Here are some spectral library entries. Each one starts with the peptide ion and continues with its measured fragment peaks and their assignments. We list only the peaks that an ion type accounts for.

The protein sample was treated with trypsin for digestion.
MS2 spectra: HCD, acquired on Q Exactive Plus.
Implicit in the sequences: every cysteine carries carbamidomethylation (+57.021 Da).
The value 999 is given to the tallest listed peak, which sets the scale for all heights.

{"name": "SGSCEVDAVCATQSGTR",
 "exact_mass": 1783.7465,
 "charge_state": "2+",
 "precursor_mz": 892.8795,
 "mzs": [133.043, 145.060, 175.118, 286.142, 290.080, 333.190, 374.115, 389.149, 392.125, 420.222, 503.154, 521.166, 548.281, 620.234, 649.326, 720.367, 735.265, 788.288, 880.395, 884.368, 905.363, 979.468, 1050.497, 1165.527, 1264.591],
 "intensities": [215, 73, 116, 61, 223, 96, 119, 70, 75, 196, 82, 79, 72, 130, 289, 273, 99, 94, 999, 91, 89, 505, 505, 794, 332],
 "ann": ["immonium C(cam)", "b2", "y1", "VDA internal", "CE internal", "y3", "b4-H2O", "CEV internal", "b4", "y4", "b5-H2O", "b5", "y5", "b6", "y6", "y7", "b7", "b8-H2O", "y8", "precursor-NH3²⁺", "b9", "y9", "y10", "y11", "y12"]}
Probability correct: 99%